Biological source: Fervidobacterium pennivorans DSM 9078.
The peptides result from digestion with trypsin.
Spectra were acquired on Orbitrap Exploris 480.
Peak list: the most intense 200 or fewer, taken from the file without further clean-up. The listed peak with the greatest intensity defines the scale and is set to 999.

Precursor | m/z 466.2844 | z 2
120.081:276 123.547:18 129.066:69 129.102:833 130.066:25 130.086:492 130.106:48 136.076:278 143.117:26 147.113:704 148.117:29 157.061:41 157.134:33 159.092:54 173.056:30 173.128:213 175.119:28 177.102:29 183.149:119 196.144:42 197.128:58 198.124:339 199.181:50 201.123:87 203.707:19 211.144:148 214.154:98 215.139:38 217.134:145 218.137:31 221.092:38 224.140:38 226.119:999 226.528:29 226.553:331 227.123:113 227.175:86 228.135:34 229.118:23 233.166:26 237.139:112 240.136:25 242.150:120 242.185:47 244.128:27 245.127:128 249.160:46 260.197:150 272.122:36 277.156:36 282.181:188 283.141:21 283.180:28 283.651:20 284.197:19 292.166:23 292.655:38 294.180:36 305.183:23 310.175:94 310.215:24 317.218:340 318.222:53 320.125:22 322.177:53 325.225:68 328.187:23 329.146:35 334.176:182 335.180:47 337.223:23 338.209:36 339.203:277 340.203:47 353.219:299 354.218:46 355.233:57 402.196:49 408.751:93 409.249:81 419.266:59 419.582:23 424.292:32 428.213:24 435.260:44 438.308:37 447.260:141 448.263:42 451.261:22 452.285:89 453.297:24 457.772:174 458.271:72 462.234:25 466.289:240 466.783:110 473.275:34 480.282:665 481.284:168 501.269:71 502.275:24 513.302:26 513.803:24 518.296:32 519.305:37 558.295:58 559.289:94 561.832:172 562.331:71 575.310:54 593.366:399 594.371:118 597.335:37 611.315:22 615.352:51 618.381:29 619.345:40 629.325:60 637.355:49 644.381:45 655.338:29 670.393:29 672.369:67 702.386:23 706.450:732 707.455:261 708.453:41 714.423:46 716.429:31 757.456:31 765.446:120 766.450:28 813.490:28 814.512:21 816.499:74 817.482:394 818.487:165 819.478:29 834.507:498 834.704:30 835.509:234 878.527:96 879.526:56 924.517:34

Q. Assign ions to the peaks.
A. y1 = 147.113, y2 = 260.197, y3 = 317.218, y4 = 480.282, y5 = 593.366, y6 = 706.450, y7 = 834.507, b2 = 226.119, b3 = 339.203, b4 = 452.285, b5 = 615.352, b6 = 672.369, y1-H2O = 129.102, y1-NH3 = 130.086, y2-H2O = 242.185, y7-NH3 = 817.482, b3-NH3 = 322.177, b4-NH3 = 435.260, b5-H2O = 597.335, a2 = 198.124, a4 = 424.292, a6 = 644.381, p-NH3++ = 457.772, int. II-CO = 199.181, int. QI-CO = 214.154, int. YG = 221.092, int. II = 227.175, int. QI = 242.150, int. IY-CO = 249.160, int. IY = 277.156, int. IYG = 334.176, int. QII = 355.233, int. IIYG = 447.260, int. QIIY = 518.296, immonium Y = 136.076, y1-H2O isotope = 130.106, y1 isotope = 148.117, b2 isotope = 227.123, y3 isotope = 318.222, int. IYG isotope = 335.180, b3 isotope = 340.203, int. IIYG isotope = 448.263, p-NH3++ isotope = 458.271, y4 isotope = 481.284, y5 isotope = 594.371, y6 isotope = 707.455, y6 2nd isotope = 708.453, y7-NH3 isotope = 818.487, y7 isotope = 835.509

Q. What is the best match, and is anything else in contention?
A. PQIIYGLK (prob. 99%)

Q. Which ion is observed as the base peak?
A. Assignment for m/z 226.119: b2, i.e. the first 2 residues (PQ), charge 1+.